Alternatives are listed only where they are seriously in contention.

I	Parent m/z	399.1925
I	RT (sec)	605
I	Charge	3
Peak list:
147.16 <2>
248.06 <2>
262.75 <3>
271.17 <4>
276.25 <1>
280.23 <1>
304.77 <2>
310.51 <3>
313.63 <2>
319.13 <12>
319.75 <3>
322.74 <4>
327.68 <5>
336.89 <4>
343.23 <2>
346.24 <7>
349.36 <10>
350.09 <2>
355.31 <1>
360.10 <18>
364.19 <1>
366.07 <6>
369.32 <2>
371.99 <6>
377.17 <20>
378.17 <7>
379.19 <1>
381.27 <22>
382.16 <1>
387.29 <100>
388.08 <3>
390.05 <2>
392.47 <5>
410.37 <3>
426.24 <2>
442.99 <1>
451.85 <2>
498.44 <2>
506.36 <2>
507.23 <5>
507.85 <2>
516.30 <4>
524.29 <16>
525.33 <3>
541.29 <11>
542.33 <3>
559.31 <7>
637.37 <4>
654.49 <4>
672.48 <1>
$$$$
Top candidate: ERSADLM[+15.9949]TEK
Confidence: 99%
Formula: C47H82N14O20S
Monoisotopic mass: 1194.5551 Da
Precursor mass error: +0.5 ppm
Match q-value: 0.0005
From protein: Large ribosomal subunit protein uL23 (rplW, P42924)
Residues: 15-24
Termini: one end was not made by the enzyme
Residues whose order the peaks leave open: E1-D5, T8-E9
Peak labels: 147.16: y1, 319.13: y5^2, 336.89: b6^2, 360.10: y3-NH3, 377.17: y3, 378.17: y3 13C, 410.37: b7^2, 426.24: b4-H2O, 507.23: y4-NH3, 524.29: y4, 541.29: b5-H2O, 542.33: b5-H2O 13C, 559.31: b5, 637.37: y5

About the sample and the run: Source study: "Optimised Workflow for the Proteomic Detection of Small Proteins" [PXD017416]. The analysed material came from Bacillus subtilis subsp. subtilis str. 168. Recorded for this sample: strain: 168 trp+; material: cells (intracellular proteins); extract: Lys-C digest; method: LTQ Orbitrap Elite, CID. Acquired with CID fragmentation. MS2 resolution: low (0.5 m/z tolerance).